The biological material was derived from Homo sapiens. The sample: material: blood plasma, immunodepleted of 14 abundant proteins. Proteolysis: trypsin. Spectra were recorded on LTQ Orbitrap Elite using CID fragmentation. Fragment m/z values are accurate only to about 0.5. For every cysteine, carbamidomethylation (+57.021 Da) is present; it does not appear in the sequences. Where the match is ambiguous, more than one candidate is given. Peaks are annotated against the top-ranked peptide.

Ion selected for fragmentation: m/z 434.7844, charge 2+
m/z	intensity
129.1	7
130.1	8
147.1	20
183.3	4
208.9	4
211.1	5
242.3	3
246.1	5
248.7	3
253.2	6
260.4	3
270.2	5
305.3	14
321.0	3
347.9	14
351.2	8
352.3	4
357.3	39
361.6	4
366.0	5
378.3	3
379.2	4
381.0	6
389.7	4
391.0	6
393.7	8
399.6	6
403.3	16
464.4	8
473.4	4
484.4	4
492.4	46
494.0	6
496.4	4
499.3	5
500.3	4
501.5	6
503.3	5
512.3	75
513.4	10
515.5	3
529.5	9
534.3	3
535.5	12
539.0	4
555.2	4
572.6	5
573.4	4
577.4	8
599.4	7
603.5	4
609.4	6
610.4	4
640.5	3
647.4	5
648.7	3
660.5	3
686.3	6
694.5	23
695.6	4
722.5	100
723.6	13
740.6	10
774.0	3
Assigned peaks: y1+ +K (147.1), y3+ +PL (357.3), y5+ +LE (599.4), b2+ +LR (270.2), b4+ +LE (512.3), b5+ +P (609.4), b5++ (305.3), b6+ +L (722.5), y1-H2O+ (129.1), y1-NH3+ (130.1), b2-NH3+ (253.2), a4+ (484.4), b4+ 13C (513.4), b6+ 13C (723.6)
Candidate peptides:
1) LRLEPLK [more likely than not, 75%]
Observed mass: 867.554 Da